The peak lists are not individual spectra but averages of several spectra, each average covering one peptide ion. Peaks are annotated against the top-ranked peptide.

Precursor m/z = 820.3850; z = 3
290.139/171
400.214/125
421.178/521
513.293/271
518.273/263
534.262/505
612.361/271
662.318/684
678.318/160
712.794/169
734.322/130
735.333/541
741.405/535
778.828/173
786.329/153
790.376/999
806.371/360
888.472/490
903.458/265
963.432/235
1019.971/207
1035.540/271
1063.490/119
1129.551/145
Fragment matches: 290.139 y2 | 421.178 y3 | 534.262 y4 | 662.318 y5 | 790.376 y6 | 903.458 y7 | 1063.490 y8 | 712.794 y11++ | 786.329 y12++ | 400.214 b4 | 513.293 b5 | 612.361 b6 | 741.405 b7 | 888.472 b8 | 1035.540 b9 | 518.273 b9++ | 778.828 b13++ | 963.432 b16++ | 1019.971 b17++
ID: KEAALVEFFMDDC(+57.02)LQQLMDR, probability 99%
Modifications: carbamidomethylation on C13 | Molecular formula: C106H167N27O34S3 | Theoretical neutral mass: 2458.1331 Da | Share of listed intensity explained: 83%

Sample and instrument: The sample was prepared from Zea mays. The fragments were produced by CID.